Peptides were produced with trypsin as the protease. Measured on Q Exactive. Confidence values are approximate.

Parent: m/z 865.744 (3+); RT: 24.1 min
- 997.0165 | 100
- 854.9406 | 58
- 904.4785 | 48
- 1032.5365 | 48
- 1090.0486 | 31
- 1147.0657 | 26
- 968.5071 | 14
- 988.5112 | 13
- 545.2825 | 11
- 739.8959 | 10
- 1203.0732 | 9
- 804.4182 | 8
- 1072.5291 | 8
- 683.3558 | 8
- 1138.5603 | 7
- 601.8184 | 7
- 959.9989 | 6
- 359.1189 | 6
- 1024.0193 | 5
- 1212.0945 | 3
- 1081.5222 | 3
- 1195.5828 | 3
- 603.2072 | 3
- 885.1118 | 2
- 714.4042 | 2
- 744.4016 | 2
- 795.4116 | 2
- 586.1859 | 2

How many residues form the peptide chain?
Residues: 22.

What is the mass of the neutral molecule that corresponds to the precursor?
The m/z less the proton mass (1.00728), all multiplied by 3, is 2594.210 Da.

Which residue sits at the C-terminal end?
R, that is, arginine.

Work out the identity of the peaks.
545.28 [y9 2+]; 601.82 [y10 2+ +I]; 683.36 [y11 2+ +Y]; 739.90 [y12 2+ +L]; 804.42 [y13 2+ +E]; 854.94 [y14 2+ +T]; 904.48 [y15 2+ +V]; 968.51 [y16 2+ +Q]; 997.02 [y17 2+ +G]; 1032.54 [y18 2+ +A]; 1090.05 [y19 2+ +D]; 1147.07 [y20 2+ +N]; 603.21 [b5]; 1072.53 [y9-NH3]; 795.41 [y13-H2O 2+]; 960.00 [y16-NH3 2+]; 988.51 [y17-NH3 2+]; 1024.02 [y18-NH3 2+]; 1138.56 [y20-NH3 2+]; 1203.07 [y21-NH3 2+]; 586.19 [b5-NH3]; 359.12 [internal-END]

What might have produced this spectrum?
(+42.01)-MENDAGQVTELYIPRKC(+57.02)SATNR (0.99)

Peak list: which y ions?
y9, y10, y11, y12, y13, y14, y15, y16, y17, y18, y19 and y20.

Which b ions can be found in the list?
b5.

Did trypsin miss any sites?
2: after R15 and K16.

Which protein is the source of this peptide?
Small ribosomal subunit protein eS21z (RPS21B, Q9M337), residues 1 to 22.